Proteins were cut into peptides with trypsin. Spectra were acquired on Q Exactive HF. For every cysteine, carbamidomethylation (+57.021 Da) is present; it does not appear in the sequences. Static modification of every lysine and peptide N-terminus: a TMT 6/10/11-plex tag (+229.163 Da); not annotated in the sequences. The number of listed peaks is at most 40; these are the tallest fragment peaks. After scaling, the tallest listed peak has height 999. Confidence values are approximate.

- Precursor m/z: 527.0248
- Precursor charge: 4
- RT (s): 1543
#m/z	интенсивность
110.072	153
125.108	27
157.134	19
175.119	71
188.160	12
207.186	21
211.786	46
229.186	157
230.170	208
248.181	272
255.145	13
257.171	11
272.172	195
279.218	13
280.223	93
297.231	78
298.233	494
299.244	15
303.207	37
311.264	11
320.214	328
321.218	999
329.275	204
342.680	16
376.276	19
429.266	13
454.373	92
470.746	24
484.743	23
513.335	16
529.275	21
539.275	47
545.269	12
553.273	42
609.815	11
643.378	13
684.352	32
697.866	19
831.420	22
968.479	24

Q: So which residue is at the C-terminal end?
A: The residue is arginine (R).

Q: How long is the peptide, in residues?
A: Peptide length = 17 residues.

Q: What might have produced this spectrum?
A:
- TTHDFHHIATGLGTDPR [99%]

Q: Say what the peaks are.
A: 110.07 imm(H) | 175.12 y1 | 230.17 intact tag | 255.15 y2-NH3 | 272.17 y2 | 342.68 b4^2 | 484.74 b6^2 | 545.27 y5 | 553.27 b7^2 | 609.82 b8^2 | 684.35 b4 | 831.42 b5 | 968.48 b6

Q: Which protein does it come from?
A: Coenzyme Q (Ubiquinone) biosynthesis protein Coq4 (Synpcc7942_0768, Q31Q69), residues 120 to 136; number of other genes with the same peptide: 1.

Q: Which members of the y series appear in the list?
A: y1, y2 and y5.